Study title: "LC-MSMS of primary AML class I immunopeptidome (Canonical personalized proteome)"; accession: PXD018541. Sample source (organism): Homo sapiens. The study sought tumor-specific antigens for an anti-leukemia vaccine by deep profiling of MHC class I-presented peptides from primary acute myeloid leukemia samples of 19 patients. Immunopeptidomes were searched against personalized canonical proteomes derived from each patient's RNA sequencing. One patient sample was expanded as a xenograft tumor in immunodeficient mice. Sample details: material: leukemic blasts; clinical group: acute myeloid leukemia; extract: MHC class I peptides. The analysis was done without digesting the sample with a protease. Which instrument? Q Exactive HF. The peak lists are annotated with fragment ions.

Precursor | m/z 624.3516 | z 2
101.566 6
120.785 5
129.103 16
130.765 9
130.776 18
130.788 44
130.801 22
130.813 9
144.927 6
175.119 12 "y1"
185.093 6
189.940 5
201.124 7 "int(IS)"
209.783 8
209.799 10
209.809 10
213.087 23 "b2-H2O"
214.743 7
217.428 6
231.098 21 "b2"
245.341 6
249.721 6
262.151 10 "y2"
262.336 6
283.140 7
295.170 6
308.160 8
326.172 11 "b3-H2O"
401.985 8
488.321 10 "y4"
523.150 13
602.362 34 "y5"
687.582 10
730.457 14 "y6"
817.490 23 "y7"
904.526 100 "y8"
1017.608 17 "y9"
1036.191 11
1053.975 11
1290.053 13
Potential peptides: {"ETISSKNIISR": "99%"}
Modifications: none; Share of listed intensity explained: 49%; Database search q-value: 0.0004; Protein's organism: Homo sapiens; Neutral mass: 1246.689 Da; Residues whose order the peaks leave open: E1-T2